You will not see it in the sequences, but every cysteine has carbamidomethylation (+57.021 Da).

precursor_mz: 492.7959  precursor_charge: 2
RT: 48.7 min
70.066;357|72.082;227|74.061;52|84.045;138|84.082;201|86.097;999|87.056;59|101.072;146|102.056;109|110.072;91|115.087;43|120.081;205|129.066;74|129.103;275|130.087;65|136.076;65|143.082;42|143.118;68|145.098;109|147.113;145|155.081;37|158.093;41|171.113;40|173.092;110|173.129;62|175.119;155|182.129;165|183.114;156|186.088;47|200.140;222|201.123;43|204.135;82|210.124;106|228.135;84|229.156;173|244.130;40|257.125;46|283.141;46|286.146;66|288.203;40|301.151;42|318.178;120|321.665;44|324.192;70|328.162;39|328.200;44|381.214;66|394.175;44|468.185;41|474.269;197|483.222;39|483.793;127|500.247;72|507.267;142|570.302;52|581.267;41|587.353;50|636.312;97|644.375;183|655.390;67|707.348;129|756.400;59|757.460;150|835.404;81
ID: QVLGLGVNGK
ID confidence: 99%
Mods: none; Chemical formula: C43H77N13O13; Theoretical neutral mass: 983.5764 Da; Error: +0.9 ppm; Share of listed intensity explained: 54%; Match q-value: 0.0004; Protein's organism: Homo sapiens; Neutral mass: 983.577 Da
Interpreted peaks: {"imm(V)": 72.082, "imm(Q-NH3)": 84.045, "imm(K-NH3)": 84.082, "imm(L/I)": 86.097, "imm(N)": 87.056, "a1+": 101.072, "y1-H2O+": 129.103, "y1-NH3+": 130.087, "int LG-CO": 143.118, "y1+": 147.113, "int LG": 171.113, "a2+": 200.140, "y2+": 204.135, "b2-H2O+": 210.124, "b2+": 228.135, "y3-NH3+": 301.151, "y3+": 318.178, "b3-NH3+": 324.192, "int GVNG": 328.162, "b4-NH3+": 381.214, "y5+": 474.269, "p-H2O++": 483.793, "y6+": 587.353, "y7+": 644.375, "y8+": 757.460}
Probable co-eluting peptide: TAAANAAAGAAENAFR (3+, m/z 492.91): b2+ 173.092, y1+ 175.119, b3+ 244.130, b6+ 500.247, y4+ 507.267, y5+ 636.312, y6+ 707.348, y8+ 835.404

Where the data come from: The sample is from Homo sapiens. Sample conditions: time: 3 h; method: label-free. The proteins had been digested by trypsin. Peptide fragmentation: HCD.